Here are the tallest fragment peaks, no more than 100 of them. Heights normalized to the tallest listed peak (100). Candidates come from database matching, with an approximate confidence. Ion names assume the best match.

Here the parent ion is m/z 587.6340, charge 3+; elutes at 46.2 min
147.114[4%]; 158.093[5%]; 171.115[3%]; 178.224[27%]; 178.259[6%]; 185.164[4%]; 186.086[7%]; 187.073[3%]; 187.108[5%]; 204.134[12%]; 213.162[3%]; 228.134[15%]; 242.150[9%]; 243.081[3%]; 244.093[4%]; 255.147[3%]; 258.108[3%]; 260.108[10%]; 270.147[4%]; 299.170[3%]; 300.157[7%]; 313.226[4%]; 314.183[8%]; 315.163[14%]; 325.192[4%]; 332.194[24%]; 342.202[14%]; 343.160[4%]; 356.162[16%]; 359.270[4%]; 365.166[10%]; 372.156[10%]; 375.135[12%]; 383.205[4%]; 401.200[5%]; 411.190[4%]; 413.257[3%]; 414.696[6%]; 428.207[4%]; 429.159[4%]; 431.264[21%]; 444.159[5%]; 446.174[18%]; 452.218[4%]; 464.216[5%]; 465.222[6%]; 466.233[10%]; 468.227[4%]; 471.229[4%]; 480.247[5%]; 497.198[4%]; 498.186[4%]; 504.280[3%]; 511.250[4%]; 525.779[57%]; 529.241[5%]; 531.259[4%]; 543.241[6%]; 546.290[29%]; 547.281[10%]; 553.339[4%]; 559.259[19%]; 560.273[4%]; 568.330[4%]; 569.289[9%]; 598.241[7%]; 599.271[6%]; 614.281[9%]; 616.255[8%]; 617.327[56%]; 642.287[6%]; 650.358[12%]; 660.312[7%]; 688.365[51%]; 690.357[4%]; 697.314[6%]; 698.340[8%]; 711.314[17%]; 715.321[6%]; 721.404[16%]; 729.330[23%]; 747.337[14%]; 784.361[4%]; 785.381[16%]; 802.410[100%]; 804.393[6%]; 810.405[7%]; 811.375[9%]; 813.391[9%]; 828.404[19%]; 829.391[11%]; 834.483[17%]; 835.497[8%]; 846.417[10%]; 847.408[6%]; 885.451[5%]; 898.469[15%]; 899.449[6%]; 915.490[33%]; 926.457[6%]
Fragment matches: 802.410 is y8, 617.327 is y6, 688.365 is y7, 915.490 is y9, 546.290 is y5, 332.194 is y3, 729.330 is b7-H2O, 431.264 is y4, 828.404 is b8-H2O, 559.259 is b5, 446.174 is b4, 785.381 is y8-NH3, 898.469 is y9-NH3, 228.134 is internal-IN, 747.337 is b7, 375.135 is b3, 204.134 is y2, 372.156 is internal-NAAD, 260.108 is b2, 314.183 is y3-H2O, 300.157 is internal-DAI, 186.086 is internal-NA, 660.312 is b6, 158.093 is internal-NA-CO, 187.108 is y2-NH3, 185.164 is internal-VI-CO, 531.259 is a5, 147.114 is y1, 343.160 is internal-DVQ, 244.093 is internal-QD, 187.073 is internal-DA, 243.081 is b2-NH3, 299.170 is internal-INA, 213.162 is internal-VI, 258.108 is internal-AAD
Leading candidate: MQDAITSVINAADVQGK (secure)
Mods: none
Molecular formula: C73H125N21O27S
Monoisotopic mass: 1759.8774 Da
Precursor mass error: +1.5 ppm
Intensity explained: 53%
Precursor neutral mass: 1759.880 Da
Residues whose order the peaks leave open: M1-Q2

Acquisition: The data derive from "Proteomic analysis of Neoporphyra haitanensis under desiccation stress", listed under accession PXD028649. This one is from Pyropia haitanensis. Experimental condition: material: thalli; treatment: desiccation to 5% relative water content. The peptides result from digestion with trypsin. MS/MS on Orbitrap Fusion Lumos, fragmentation by HCD.